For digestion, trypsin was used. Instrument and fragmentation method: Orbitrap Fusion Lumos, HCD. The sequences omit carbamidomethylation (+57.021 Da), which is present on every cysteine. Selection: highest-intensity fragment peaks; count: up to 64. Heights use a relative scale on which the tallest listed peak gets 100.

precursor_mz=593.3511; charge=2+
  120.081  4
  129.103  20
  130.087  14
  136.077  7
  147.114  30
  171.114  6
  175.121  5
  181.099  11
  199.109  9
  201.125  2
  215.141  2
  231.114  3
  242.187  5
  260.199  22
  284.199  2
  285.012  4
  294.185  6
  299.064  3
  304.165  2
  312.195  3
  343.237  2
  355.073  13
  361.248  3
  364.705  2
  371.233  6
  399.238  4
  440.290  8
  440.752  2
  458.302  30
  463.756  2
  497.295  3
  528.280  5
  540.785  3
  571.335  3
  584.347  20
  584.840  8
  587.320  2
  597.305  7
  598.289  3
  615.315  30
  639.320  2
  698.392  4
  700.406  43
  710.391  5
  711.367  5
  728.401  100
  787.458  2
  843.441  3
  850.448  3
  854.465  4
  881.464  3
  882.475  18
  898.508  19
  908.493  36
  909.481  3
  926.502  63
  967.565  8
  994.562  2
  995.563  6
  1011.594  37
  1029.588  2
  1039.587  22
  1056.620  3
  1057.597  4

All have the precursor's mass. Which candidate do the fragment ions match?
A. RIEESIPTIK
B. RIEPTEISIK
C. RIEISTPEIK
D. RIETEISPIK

Answer: A

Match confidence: near certain, 99%
Peak labels: 129.103 is y1-H2O, 130.087 is y1-NH3, 147.114 is y1, 171.114 is int PT-CO, 181.099 is int PT-H2O, 199.109 is int PT, 201.125 is int SI, 215.141 is int TI, 242.187 is y2-H2O, 260.199 is y2, 294.185 is int IPT-H2O, 312.195 is int IPT, 343.237 is y3-H2O, 361.248 is y3, 364.705 is b6²⁺, 399.238 is b3, 440.290 is y4-H2O, 458.302 is y4, 463.756 is b8²⁺, 528.280 is b4, 584.347 is parent-H2O²⁺, 584.840 is parent-NH3²⁺, 587.320 is a5, 597.305 is b5-H2O, 598.289 is b5-NH3, 615.315 is b5, 700.406 is a6, 710.391 is b6-H2O, 711.367 is b6-NH3, 728.401 is b6, 787.458 is y7, 898.508 is a8, 908.493 is b8-H2O, 909.481 is b8-NH3, 926.502 is b8, 1011.594 is a9, 1029.588 is y9, 1039.587 is b9